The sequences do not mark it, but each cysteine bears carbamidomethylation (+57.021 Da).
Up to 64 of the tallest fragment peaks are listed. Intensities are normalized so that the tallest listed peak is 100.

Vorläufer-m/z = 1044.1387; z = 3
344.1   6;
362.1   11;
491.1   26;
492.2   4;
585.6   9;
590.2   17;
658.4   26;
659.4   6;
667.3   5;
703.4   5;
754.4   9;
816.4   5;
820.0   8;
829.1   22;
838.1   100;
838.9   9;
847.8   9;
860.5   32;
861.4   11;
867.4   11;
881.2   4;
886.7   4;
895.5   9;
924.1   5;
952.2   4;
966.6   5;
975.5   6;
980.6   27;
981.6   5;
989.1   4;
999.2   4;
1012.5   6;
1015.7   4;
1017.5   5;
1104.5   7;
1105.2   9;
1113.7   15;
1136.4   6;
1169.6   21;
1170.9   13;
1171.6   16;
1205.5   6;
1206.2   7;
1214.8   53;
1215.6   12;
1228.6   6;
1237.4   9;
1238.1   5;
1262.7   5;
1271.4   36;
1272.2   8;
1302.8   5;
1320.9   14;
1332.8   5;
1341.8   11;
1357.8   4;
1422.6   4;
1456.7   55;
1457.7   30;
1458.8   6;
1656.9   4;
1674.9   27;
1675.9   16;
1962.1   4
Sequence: (fo)-FWEVISDEHGIDPTGSYHGDSDLQLER (confidence 85%)
Modifications: formylation on the N-terminus; Elemental formula: C137H196N36O49; Monoisotopic mass: 3129.3952 Da; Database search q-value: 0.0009; Measured neutral mass: 3129.394 Da; Order not shown by the fragments: F1-W2, S6-D7, E8-H9, P13-S16, H18-G19, S21-D22, L23-Q24, L25-R27
Peaks accounted for: b2-H2O = 344.1 | b2 = 362.1 | b3 = 491.1 | b3 isotope = 492.2 | y10²⁺ = 585.6 | b4 = 590.2 | y5 = 658.4 | y5 isotope = 659.4 | b5 = 703.4 | y15-H2O²⁺ = 829.1 | y15²⁺ = 838.1 | y23³⁺ or b15-H2O²⁺ = 847.8 | y7 = 860.5 | y7 isotope = 861.4 | y16²⁺ = 895.5 | y25³⁺ = 924.1 | y17²⁺ = 952.2 | y8 = 975.5 | y18²⁺ = 980.6 | y20-H2O²⁺ = 1104.5 | y20²⁺ = 1113.7 | y10 = 1169.6 | y21²⁺ or b21-H2O²⁺ = 1170.9 | b9 = 1171.6 | y22-H2O²⁺ = 1205.5 | y22²⁺ = 1214.8 | b10 = 1228.6 | b22²⁺ = 1237.4 | y23²⁺ = 1271.4 | y24²⁺ = 1320.9 | y11 = 1332.8 | b11 = 1341.8 | b24²⁺ = 1357.8 | b12 = 1456.7 | b12 isotope = 1457.7 | y15 = 1674.9 | y15 isotope = 1675.9 | b17 = 1962.1

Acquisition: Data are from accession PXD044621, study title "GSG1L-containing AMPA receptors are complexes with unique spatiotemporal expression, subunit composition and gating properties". This sample is of Rattus norvegicus origin. Sample details: material: brain membranes; extract: affinity purified protein complexes, in-gel tryptic digest. Digestion: trypsin. Which instrument? LTQ Orbitrap Elite. Fragment m/z values are accurate only to about 0.5.